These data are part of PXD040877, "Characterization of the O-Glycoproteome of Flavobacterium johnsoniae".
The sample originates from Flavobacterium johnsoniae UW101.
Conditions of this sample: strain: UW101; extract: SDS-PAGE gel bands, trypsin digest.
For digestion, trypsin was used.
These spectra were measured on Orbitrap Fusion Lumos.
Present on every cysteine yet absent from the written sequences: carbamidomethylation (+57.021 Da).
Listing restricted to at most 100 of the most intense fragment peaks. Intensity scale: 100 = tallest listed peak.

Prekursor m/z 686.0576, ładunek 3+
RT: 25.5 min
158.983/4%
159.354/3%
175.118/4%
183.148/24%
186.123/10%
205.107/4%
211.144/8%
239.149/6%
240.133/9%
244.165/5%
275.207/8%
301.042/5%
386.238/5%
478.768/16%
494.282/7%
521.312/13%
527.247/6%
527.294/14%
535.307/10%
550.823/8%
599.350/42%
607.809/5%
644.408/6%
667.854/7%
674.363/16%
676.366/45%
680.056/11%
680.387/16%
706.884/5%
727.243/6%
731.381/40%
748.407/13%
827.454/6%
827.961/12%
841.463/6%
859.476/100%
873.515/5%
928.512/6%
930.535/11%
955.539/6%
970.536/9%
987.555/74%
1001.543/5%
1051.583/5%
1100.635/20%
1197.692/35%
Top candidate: ERIQFGKPIGGTQLQQKK
Chance of being right: 99%
Runners-up: none
PTMs: none; Chemical formula: C91H154N28O26; Calculated monoisotopic mass: 2055.1589 Da; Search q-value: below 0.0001; Source protein: glutaryl-CoA dehydrogenase (ETF) (Fjoh_1290, A5FKE5); Location: 275-292; Taxon: Flavobacterium johnsoniae; Observed mass: 2055.151 Da
Fragment annotation: [(183.148, "internal PI-CO"), (186.123, "internal GK"), (211.144, "internal PI"), (275.207, "y2"), (386.238, "y3-NH3"), (478.768, "b8^2"), (494.282, "y9^2"), (527.294, "b4"), (535.307, "b9^2"), (550.823, "y10^2"), (599.350, "y11^2"), (644.408, "y5"), (674.363, "b5"), (680.056, "precursor-H2O^3"), (680.387, "precursor-NH3^3"), (706.884, "b13^2"), (731.381, "b6"), (827.454, "b15^2"), (827.961, "b15^2 13C"), (841.463, "b7-H2O"), (859.476, "b7"), (873.515, "y7"), (930.535, "y8"), (955.539, "b17^2"), (970.536, "y9-NH3"), (987.555, "y9"), (1100.635, "y10"), (1197.692, "y11")]